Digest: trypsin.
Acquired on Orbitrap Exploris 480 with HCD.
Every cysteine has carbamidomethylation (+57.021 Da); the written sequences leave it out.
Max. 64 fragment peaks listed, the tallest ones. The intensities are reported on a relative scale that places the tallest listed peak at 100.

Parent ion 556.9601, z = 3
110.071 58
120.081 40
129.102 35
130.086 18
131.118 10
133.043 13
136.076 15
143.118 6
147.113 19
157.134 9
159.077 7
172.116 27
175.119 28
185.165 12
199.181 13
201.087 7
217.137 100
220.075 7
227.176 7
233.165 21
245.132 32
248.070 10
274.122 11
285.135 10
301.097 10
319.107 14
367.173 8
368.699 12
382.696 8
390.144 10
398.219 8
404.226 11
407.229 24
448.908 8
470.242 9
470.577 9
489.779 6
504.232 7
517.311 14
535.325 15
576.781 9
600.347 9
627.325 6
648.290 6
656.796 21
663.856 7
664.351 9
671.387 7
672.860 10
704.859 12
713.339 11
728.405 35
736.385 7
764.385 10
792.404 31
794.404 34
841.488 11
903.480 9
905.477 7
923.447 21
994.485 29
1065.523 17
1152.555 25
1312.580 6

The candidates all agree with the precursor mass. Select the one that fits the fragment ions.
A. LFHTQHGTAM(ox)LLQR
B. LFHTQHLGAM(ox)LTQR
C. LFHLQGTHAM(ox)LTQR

(B)
Match counts for b and y ions: 7 for A, 12 for B and 8 for C.

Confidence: very strong
Fragment annotation: y(1) at 175.12, y(3) at 404.23, y(4) at 517.31, y(5) at 664.35, y(7) at 792.40, y(12)^2+ at 704.86, y(12)^3+ at 470.24, b(3) at 398.22, b(5) at 627.33, b(6) at 764.39, b(6)^2+ at 382.70, b(10) at 1152.56, b(10)^2+ at 576.78, y(5)-CH4SO at 600.35, y(6)-CH4SO at 671.39, y(7)-CH4SO at 728.41, y(8)-CH4SO at 841.49, y(12)-CH4SO^2+ at 672.86, a(2) at 233.17, a(6) at 736.39, int HTQ at 367.17, int HTQH at 504.23, immonium H at 110.07, immonium F at 120.08, y(12)^3+ isotope at 470.58